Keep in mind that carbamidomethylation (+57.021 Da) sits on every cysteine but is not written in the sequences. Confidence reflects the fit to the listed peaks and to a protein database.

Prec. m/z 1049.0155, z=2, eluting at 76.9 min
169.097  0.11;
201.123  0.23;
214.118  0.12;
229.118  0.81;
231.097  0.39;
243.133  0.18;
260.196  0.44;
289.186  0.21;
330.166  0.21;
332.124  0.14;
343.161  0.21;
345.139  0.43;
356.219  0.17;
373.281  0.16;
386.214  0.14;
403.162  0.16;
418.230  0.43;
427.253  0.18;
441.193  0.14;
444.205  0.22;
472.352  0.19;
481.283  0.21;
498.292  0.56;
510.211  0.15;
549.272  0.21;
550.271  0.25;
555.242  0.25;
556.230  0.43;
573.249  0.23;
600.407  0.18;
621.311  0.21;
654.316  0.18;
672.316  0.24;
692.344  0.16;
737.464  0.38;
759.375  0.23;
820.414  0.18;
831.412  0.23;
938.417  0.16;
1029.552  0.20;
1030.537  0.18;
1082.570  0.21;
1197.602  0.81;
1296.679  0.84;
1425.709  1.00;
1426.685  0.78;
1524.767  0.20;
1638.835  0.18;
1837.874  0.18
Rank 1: VETENVEVDNCAHQVLLK
Match confidence: firm
Not ruled out: n/a
Monoisotopic mass: 2096.0208 Da
Matched intensity: 61%
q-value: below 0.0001
Precursor neutral mass: 2096.016 Da
Marked peaks:
169.097  0.11 ?;
201.123  0.23 a2;
214.118  0.12 internal NV;
229.118  0.81 b2;
231.097  0.39 internal ET;
243.133  0.18 ?;
260.196  0.44 y2;
289.186  0.21 ?;
330.166  0.21 b3;
332.124  0.14 ?;
343.161  0.21 internal ENV;
345.139  0.43 internal TEN;
356.219  0.17 ?;
373.281  0.16 y3;
386.214  0.14 ?;
403.162  0.16 ?;
418.230  0.43 ?;
427.253  0.18 ?;
441.193  0.14 b4-H2O;
444.205  0.22 internal TENV;
472.352  0.19 y4;
481.283  0.21 ?;
498.292  0.56 ?;
510.211  0.15 ?;
549.272  0.21 ?;
550.271  0.25 ?;
555.242  0.25 b5-H2O;
556.230  0.43 b5-NH3;
573.249  0.23 b5;
600.407  0.18 y5;
621.311  0.21 ?;
654.316  0.18 b6-H2O;
672.316  0.24 b6;
692.344  0.16 ?;
737.464  0.38 y6;
759.375  0.23 ?;
820.414  0.18 ?;
831.412  0.23 ?;
938.417  0.16 ?;
1029.552  0.20 ?;
1030.537  0.18 ?;
1082.570  0.21 y9;
1197.602  0.81 y10;
1296.679  0.84 y11;
1425.709  1.00 y12;
1426.685  0.78 ?;
1524.767  0.20 y13;
1638.835  0.18 y14;
1837.874  0.18 ?

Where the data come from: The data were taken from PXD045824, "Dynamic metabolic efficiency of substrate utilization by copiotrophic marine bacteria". The study's record names Alteromonas macleodii and Ruegeria pomeroyi DSS-3. The sample: strain: DSS-3; material: cells; medium: acetate. Protease used: trypsin. Instrument: Orbitrap Fusion.